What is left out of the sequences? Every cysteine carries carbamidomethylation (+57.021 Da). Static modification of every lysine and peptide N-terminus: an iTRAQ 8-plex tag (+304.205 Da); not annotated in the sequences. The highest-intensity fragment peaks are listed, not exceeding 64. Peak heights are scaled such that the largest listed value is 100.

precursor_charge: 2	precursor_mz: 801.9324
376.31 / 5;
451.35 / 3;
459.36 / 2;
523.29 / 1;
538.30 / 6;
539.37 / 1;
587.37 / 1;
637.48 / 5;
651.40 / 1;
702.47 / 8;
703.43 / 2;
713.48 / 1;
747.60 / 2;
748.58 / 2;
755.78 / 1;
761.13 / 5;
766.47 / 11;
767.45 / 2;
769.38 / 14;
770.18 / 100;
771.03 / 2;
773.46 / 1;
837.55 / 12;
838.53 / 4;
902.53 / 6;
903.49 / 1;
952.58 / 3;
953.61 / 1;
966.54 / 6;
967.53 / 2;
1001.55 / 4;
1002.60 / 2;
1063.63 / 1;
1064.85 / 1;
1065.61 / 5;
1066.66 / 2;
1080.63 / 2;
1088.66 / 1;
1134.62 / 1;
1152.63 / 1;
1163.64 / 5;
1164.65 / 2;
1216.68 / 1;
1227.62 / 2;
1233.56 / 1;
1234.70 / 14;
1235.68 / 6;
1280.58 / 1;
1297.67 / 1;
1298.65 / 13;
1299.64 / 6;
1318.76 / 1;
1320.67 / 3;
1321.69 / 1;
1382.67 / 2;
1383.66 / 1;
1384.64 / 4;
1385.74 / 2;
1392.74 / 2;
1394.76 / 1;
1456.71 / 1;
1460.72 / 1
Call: AM[+15.9949]QDAEVSK
Confidence: 0.99
Also possible: none found
Mods: oxidation on M2; Elemental formula: C53[13C]14H115N17[15N]2O23S; Calculated mass: 1601.8544 Da; Precursor error: -2.6 ppm; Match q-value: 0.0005; Residues the ladder does not order: A5-E6
What each peak is:
376.31 / 5 b1;
451.35 / 3 y1;
459.36 / 2 n/a;
523.29 / 1 n/a;
538.30 / 6 y2;
539.37 / 1 y2 13C;
587.37 / 1 n/a;
637.48 / 5 y3;
651.40 / 1 n/a;
702.47 / 8 n/a;
703.43 / 2 n/a;
713.48 / 1 n/a;
747.60 / 2 n/a;
748.58 / 2 n/a;
755.78 / 1 n/a;
761.13 / 5 n/a;
766.47 / 11 y4 or b4;
767.45 / 2 n/a;
769.38 / 14 n/a;
770.18 / 100 n/a;
771.03 / 2 n/a;
773.46 / 1 n/a;
837.55 / 12 y5;
838.53 / 4 y5 13C;
902.53 / 6 n/a;
903.49 / 1 n/a;
952.58 / 3 y6;
953.61 / 1 y6 13C;
966.54 / 6 b6;
967.53 / 2 b6 13C;
1001.55 / 4 n/a;
1002.60 / 2 n/a;
1063.63 / 1 n/a;
1064.85 / 1 n/a;
1065.61 / 5 b7;
1066.66 / 2 b7 13C;
1080.63 / 2 y7;
1088.66 / 1 n/a;
1134.62 / 1 n/a;
1152.63 / 1 b8;
1163.64 / 5 n/a;
1164.65 / 2 n/a;
1216.68 / 1 n/a;
1227.62 / 2 y8;
1233.56 / 1 n/a;
1234.70 / 14 n/a;
1235.68 / 6 n/a;
1280.58 / 1 n/a;
1297.67 / 1 n/a;
1298.65 / 13 n/a;
1299.64 / 6 n/a;
1318.76 / 1 n/a;
1320.67 / 3 n/a;
1321.69 / 1 n/a;
1382.67 / 2 n/a;
1383.66 / 1 n/a;
1384.64 / 4 n/a;
1385.74 / 2 n/a;
1392.74 / 2 n/a;
1394.76 / 1 n/a;
1456.71 / 1 n/a;
1460.72 / 1 n/a

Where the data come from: Source species: Rattus rattus. Sample conditions: material: INS-1E insulinoma cells; strain: INS-1E. The peptides result from digestion with trypsin. These are CID spectra acquired on LTQ Orbitrap Velos. Expect fragment mass errors of up to 0.5 m/z.